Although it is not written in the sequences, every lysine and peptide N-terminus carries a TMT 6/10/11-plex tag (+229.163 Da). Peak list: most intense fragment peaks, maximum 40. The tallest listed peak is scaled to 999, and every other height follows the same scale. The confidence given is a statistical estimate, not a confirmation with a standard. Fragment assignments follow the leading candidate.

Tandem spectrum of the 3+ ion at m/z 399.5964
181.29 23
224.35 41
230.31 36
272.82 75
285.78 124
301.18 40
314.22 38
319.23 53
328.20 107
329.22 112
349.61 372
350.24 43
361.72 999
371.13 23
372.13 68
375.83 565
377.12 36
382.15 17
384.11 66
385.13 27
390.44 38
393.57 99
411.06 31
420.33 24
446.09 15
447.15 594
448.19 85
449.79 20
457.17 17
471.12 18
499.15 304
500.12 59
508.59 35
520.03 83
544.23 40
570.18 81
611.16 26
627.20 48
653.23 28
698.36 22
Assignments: y2 +AK = 447.15; y3 +P = 544.23; y4 +T(-h2o) = 627.20; y4^2 = 314.22; y5 +A = 698.36; y5^2 = 349.61; b1 +V = 329.22; b3 +AV = 499.15; b4 +A = 570.18; b4^2 = 285.78; b5 +T(-h2o) = 653.23; b6^2 +P = 375.83; b7^2 +A = 411.06; a2 = 372.13; precursor-H2O^3 = 393.57; y2 13C = 448.19; b3 13C = 500.12
Suggested sequence: VAVAT(-h2o)PAK
Conf.: 90%
Next best: -
Mods: dehydration on T5; Chemical formula: C50[13C]8H99N11[15N]2O13; Monoisotopic mass: 1195.7694 Da; Precursor mass error: -1.7 ppm; Bond coverage: 6 of 7; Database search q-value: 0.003; Protein: Nucleolin (NCL, P19338); Position in protein: 72-79; Neutral mass: 1195.767 Da

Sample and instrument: Organism of origin: Homo sapiens. Recorded for this sample: strain: WM3918; material: melanoma cells; genotype: CRKL overexpression; extract: anti-V5 immunoprecipitation; multiplexed groups: V5-tagged CRKL bait (6 replicates) and untagged CRKL control (5 replicates). The peptides come from proteins digested with trypsin. The instrument in this experiment was Orbitrap Fusion Lumos; ions were fragmented by CID. Fragment m/z values are accurate only to about 0.5.